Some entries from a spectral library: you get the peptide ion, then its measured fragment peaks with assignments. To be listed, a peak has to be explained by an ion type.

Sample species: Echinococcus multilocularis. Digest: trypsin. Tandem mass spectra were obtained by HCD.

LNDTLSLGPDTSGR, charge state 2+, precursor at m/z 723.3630
143.118(0.112) = internal LG-CO
171.113(0.108) = internal LG
173.129(0.100) = internal LS-CO
175.119(0.203) = y1
183.113(0.123) = internal LS-H2O
187.145(0.056) = internal TL-CO
200.140(0.055) = a2
201.123(0.102) = internal LS
211.106(0.083) = b2-NH3
215.139(0.060) = internal TL
217.082(0.084) = internal DT
228.134(0.217) = b2
230.078(0.104) = internal ND
304.114(0.106) = internal DTS
313.114(0.162) = internal NDT-H2O
331.126(0.099) = internal NDT
343.161(0.171) = b3
417.198(0.077) = internal DTLS
420.221(0.370) = y4
426.199(0.171) = b4-H2O
427.183(0.069) = b4-NH3
444.207(0.109) = b4
535.248(0.068) = y5
632.300(0.298) = y6
672.295(0.074) = y7-NH3
689.321(1.000) = y7
802.406(0.378) = y8
889.438(0.905) = y9
1002.521(0.311) = y10
1103.569(0.153) = y11
1218.598(0.172) = y12
Estimated confidence: 99%

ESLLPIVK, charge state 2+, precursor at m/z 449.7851
70.066(0.112) = immonium P
72.082(0.056) = immonium V
84.045(0.049) = immonium E-H2O
84.081(0.054) = immonium K-NH3
86.097(1.000) = immonium L/I
102.056(0.066) = a1
129.102(0.115) = y1-H2O
130.086(0.048) = y1-NH3
147.113(0.113) = y1
173.128(0.031) = internal SL-CO
183.149(0.142) = internal LP-CO
189.087(0.046) = a2
199.071(0.058) = b2-H2O
199.180(0.050) = internal LL-CO
201.124(0.020) = internal SL
211.144(0.237) = internal LP
217.082(0.022) = b2
227.175(0.019) = internal LL
228.171(0.035) = y2-H2O
228.662(0.023) = y4++
246.181(0.231) = y2
310.212(0.093) = internal PIV
312.155(0.035) = b3-H2O
324.229(0.026) = internal LLP
359.264(0.033) = y3
423.296(0.014) = internal LPIV
456.318(0.386) = y4
569.401(0.066) = y5
682.490(0.015) = y6
Estimated confidence: 99%

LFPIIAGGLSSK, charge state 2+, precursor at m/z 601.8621
84.081(0.140) = immonium K-NH3
86.097(1.000) = immonium L/I
120.081(0.731) = immonium F
129.102(0.274) = y1-H2O
130.087(0.072) = y1-NH3
143.118(0.033) = internal GL-CO
147.113(0.110) = y1
157.133(0.046) = internal IA-CO
171.113(0.038) = internal GL
173.129(0.048) = internal LS-CO
183.149(0.927) = internal PI-CO
185.129(0.045) = internal IA
199.181(0.117) = internal II-CO
201.123(0.070) = internal LS
211.144(0.567) = internal PI
227.176(0.074) = internal II
228.134(0.034) = internal GGL
233.165(0.420) = a2
234.145(0.058) = y2
245.129(0.030) = internal FP
258.146(0.029) = internal GLS
261.159(0.111) = b2
299.172(0.045) = internal IAGG
321.177(0.115) = y3
324.228(0.120) = internal PII
358.214(0.033) = b3
395.267(0.046) = internal PIIA
434.260(0.027) = y4
471.785(0.109) = y10++
491.284(0.046) = y5
509.311(0.034) = internal PIIAGG
548.304(0.253) = y6
619.341(0.405) = y7
714.415(0.068) = y8-H2O
732.425(0.719) = y8
845.510(0.130) = y9
942.562(0.217) = y10
Estimated confidence: 99%

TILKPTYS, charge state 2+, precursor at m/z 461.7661
70.066(0.330) = immonium P
74.061(0.152) = a1
84.081(0.312) = immonium K-NH3
86.097(0.982) = immonium L/I
106.050(0.111) = y1
136.076(0.440) = immonium Y
187.144(1.000) = a2
197.129(0.039) = b2-H2O
215.139(0.157) = b2
269.112(0.092) = y2
344.160(0.042) = internal PTY-H2O
362.170(0.053) = internal PTY
467.214(0.265) = y4
708.393(0.040) = y6
Estimated confidence: 95%